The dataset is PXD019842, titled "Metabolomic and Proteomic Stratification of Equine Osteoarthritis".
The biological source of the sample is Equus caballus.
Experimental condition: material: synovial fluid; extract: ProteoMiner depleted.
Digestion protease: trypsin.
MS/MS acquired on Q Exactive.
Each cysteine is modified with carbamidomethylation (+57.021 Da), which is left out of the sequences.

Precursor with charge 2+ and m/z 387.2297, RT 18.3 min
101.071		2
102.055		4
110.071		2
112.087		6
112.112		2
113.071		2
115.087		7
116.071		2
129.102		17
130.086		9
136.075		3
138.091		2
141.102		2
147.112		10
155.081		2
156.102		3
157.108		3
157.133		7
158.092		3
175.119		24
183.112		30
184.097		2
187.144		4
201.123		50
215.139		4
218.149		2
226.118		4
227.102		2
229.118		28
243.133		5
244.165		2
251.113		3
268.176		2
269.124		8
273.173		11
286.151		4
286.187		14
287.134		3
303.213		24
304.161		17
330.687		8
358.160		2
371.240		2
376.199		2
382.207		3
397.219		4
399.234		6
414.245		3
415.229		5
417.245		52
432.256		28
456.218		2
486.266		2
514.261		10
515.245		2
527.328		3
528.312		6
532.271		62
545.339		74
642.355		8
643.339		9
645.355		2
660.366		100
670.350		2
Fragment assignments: 175.119 [y(1)+], 432.256 [y(4)+], 545.339 [y(5)+], 273.173 [y(5)++], 660.366 [y(6)+], 330.687 [y(6)++], 229.118 [b(2)+], 157.108 [y(1)-H2O+], 158.092 [y(1)-NH3+], 414.245 [y(4)-H2O+], 415.229 [y(4)-NH3+], 527.328 [y(5)-H2O+], 642.355 [y(6)-H2O+], 643.339 [y(6)-NH3+], 201.123 [a(2)+], 112.087 [imm(R-NH3)]
Candidates: {"LDISVAR": "99%"}
Modified residues: none
Precursor error: +0.7 ppm
Intensity explained: 50%
Cleavages seen: 4 of 6
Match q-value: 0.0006
Source protein: Collectin subfamily member 10 (COLEC10, F7CHU9)
Location: 167-173
Neutral mass: 772.445 Da
Cleavage: one end was not made by the enzyme